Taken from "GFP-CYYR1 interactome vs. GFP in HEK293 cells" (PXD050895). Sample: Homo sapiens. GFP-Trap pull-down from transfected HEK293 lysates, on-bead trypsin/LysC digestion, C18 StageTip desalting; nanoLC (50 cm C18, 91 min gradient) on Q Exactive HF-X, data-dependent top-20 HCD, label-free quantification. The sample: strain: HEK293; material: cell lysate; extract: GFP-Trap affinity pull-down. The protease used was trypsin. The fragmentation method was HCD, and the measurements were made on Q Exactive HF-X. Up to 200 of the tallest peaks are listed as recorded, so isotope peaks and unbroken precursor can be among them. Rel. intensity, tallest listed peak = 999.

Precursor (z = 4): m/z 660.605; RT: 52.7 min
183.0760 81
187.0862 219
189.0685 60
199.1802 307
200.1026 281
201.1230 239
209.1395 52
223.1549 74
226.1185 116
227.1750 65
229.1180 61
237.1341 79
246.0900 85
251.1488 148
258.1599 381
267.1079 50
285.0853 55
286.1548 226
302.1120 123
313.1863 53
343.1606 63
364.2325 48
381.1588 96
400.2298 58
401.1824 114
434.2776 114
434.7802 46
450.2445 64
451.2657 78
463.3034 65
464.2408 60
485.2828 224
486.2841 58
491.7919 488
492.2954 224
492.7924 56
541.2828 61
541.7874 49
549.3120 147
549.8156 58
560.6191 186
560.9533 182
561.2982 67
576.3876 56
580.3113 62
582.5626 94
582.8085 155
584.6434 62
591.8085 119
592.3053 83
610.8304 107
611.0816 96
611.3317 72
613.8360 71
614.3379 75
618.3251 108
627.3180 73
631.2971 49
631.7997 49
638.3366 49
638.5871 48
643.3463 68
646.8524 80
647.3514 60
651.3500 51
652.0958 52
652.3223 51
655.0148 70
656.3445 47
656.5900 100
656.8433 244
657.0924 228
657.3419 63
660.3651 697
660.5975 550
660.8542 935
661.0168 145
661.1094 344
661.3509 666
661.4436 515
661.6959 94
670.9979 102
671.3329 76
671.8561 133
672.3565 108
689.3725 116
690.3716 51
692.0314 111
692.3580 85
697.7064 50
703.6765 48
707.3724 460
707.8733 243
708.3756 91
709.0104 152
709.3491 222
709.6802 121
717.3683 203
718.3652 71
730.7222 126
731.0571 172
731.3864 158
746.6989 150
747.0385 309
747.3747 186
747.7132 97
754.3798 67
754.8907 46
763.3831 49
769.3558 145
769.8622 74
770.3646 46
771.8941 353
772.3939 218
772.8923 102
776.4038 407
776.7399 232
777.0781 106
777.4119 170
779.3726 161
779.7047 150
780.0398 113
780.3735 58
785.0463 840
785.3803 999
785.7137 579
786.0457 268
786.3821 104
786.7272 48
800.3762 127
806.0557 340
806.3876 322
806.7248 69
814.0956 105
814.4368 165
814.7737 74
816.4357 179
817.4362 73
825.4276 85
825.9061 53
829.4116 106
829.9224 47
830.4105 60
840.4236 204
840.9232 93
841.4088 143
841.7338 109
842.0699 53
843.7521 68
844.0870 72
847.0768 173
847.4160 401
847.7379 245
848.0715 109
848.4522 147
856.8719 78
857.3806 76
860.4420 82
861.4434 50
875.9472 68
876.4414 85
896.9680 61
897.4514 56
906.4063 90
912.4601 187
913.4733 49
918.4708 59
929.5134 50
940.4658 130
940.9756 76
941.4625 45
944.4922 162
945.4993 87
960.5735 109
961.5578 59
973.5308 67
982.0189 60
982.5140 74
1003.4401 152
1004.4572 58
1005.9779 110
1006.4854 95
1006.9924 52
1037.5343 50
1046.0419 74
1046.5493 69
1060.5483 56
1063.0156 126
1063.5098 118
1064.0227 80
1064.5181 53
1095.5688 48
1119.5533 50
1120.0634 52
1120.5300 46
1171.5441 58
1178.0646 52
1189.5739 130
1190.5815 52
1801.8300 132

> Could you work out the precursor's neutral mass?
2638.391 Da, obtained as 4 × (m/z − 1.00728).

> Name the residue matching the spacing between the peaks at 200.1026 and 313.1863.
Measured gap 113.0837 versus residue mass 113.0841: a match to leucine or isoleucine (L/I).

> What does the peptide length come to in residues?
Residue count: 24.

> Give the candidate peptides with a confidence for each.
AQLHVQGLLHEAGSTDDRIVVPQR, 99%

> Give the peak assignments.
491.7919 [y8(2+)], 707.3724 [y13(2+)], 776.4038 [y21(3+)], 771.8941 [b15(2+)], 200.1026 [b2], 656.8433 [p-NH3(4+) M+2], 707.8733 [y13(2+) M+1], 776.7399 [y21(3+) M+1], 657.0924 [p-NH3(4+) M+3], 492.2954 [y8(2+) M+1], 772.3939 [b15(2+) M+1], 840.4236 [y15(2+)], 717.3683 [b7-NH3], 560.6191 [y15(3+)], 560.9533 [y15(3+) M+1], 731.0571 [y20(3+) M+1], 777.4119 [y21(3+) M+3], 814.4368 [y22(3+) M+1], 944.4922 [y17-H2O(2+)], 731.3864 [y20(3+) M+2], 582.8085 [y21(4+) M+1], 549.3120 [b5], 671.8561 [y12(2+)], 730.7222 [y20(3+)], 434.2776 [y7(2+)], 672.3565 [y12(2+) M+1], 610.8304 [y22(4+)], 829.4116 [b16(2+)], 777.0781 [y21(3+) M+2], 814.0956 [y22(3+)], 772.8923 [b15(2+) M+2], 656.5900 [p-NH3(4+) M+1], 611.0816 [y22(4+) M+1], 582.5626 [y21(4+)], 840.9232 [y15(2+) M+1], 708.3756 [y13(2+) M+2], 183.0760 [b2-NH3], 614.3379 [b11(2+) M+1], 1046.0419 [y19(2+)], 814.7737 [y22(3+) M+2], 982.5140 [y18(2+) M+1], 611.3317 [y22(4+) M+2], 613.8360 [b11(2+)], 718.3652 [b7-NH3 M+1], 655.0148 [y18(3+)], 1046.5493 [y19(2+) M+1], 643.3463 [y11(2+)], 450.2445 [b4], 896.9680 [y16(2+)], 982.0189 [y18(2+)], 400.2298 [y3], 492.7924 [y8(2+) M+2], 313.1863 [b3], 697.7064 [y19(3+)], 1037.5343 [y19-NH3(2+)], 763.3831 [b15-NH3(2+)], 364.2325 [LLH internal], 1095.5688 [y20(2+)], 656.3445 [p-NH3(4+)], 434.7802 [y7(2+) M+1]